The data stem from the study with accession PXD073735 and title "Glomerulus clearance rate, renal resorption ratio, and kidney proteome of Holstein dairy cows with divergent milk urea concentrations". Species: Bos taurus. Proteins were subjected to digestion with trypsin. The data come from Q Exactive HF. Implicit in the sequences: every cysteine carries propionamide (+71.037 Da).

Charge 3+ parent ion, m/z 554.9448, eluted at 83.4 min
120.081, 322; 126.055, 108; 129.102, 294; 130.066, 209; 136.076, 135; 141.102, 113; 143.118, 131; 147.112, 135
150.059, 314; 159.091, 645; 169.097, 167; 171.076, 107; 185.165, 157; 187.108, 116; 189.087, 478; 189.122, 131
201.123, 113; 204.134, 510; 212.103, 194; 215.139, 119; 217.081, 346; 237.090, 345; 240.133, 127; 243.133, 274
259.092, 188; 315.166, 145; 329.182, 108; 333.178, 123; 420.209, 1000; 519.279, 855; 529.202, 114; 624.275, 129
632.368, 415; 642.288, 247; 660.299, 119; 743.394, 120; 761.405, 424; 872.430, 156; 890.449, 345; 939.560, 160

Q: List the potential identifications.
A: SEWGSLLEELVSEGK
Conf.: almost certain, 99%
Runners-up: -

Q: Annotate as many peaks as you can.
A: y1-H2O at 129.102, y1 at 147.112, Imm-W at 159.091, y2-NH3 at 187.108, a2 at 189.087, internal SL at 201.123, y2 at 204.134, internal LE-CO at 215.139, b2 at 217.081, internal LE at 243.133, internal EE at 259.092, y3-H2O at 315.166, y3 at 333.178, y4 at 420.209, y5 at 519.279, b5-H2O at 529.202, y6 at 632.368, b6-H2O at 642.288, b6 at 660.299, y7-H2O at 743.394, y7 at 761.405, y8-H2O at 872.430, y8 at 890.449

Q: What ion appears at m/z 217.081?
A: m/z: 217.081 | Ion: b2 | Description: the first 2 residues (SE), charge 1+

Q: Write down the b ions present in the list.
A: b2 and b6.

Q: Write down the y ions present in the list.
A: y1, y2, y3, y4, y5, y6, y7 and y8.